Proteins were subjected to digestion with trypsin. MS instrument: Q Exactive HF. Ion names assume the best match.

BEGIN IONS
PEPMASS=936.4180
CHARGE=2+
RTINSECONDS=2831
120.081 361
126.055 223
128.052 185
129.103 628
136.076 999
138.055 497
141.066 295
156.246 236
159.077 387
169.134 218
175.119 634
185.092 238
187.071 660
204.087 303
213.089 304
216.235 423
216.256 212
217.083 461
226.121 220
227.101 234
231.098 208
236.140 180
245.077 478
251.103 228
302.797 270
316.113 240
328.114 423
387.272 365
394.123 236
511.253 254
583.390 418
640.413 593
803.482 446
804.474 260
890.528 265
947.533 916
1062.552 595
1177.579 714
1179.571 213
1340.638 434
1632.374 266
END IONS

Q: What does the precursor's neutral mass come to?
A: Neutral mass: 1870.821 Da; formula: (m/z − 1.00728) × 2.

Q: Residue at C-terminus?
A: Arginine, R.

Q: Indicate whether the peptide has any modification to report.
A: No modification to report.

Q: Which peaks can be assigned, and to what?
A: imm Y 136.076, a2 159.077, y1 175.119, b2 187.071, int. ET-H2O 213.089, int. TD 217.083, int. ET 231.098, int. DE 245.077, int. SY 251.103, b3 316.113, y3 387.272, int. DYD 394.123, y5 583.390, y6 640.413, y7 803.482, y9 947.533, y10 1062.552, y11 1177.579, y12 1340.638

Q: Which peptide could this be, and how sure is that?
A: ADETDYDDGSYGPVLVR, 99%

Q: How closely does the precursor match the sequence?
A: The m/z should be 936.4183 in theory, so the error is -0.3 ppm.

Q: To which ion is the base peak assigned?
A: You are looking at imm Y at m/z 136.076, which corresponds to the immonium ion of tyrosine.

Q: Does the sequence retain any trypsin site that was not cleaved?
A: It has none.

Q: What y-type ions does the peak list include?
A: y1, y3, y5, y6, y7, y9, y10, y11 and y12.